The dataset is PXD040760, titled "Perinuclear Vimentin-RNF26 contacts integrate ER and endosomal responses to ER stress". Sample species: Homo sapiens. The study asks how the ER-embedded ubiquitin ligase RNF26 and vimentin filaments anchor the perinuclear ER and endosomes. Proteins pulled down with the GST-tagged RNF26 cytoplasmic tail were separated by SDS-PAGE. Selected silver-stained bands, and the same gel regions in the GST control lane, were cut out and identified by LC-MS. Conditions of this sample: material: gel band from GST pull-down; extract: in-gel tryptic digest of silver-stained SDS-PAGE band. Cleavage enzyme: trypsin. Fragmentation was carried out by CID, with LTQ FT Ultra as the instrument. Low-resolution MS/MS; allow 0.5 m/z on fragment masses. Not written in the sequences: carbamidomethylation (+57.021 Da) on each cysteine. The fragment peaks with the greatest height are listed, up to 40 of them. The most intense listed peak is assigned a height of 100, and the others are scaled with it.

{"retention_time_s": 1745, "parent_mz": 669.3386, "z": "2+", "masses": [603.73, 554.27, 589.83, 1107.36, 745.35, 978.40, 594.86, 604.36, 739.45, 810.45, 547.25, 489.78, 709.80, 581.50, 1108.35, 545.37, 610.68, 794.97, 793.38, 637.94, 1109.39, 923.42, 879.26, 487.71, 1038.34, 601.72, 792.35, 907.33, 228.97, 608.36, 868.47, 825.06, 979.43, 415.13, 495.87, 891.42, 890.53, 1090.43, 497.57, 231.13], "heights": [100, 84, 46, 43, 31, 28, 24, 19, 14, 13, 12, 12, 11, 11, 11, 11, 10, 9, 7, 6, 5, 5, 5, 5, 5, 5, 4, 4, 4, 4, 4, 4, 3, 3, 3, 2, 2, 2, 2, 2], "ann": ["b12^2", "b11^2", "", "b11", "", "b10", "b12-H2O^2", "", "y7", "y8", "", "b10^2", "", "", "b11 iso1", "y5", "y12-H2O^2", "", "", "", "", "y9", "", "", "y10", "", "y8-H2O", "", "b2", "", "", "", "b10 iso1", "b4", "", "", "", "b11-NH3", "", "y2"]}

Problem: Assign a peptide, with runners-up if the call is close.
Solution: VEADIAGHGQEVL
P(correct): 99%

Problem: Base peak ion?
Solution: For m/z 603.73, the assignment is b12^2: the first 12 residues (VEADIAGHGQEV), charge 2+.

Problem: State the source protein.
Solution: Myoglobin (MB, P68082, Equus caballus), residues 18 to 30.

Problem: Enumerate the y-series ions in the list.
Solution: y2, y5, y7, y8, y9 and y10.

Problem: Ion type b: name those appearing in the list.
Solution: b2, b4, b10, b11 and b12.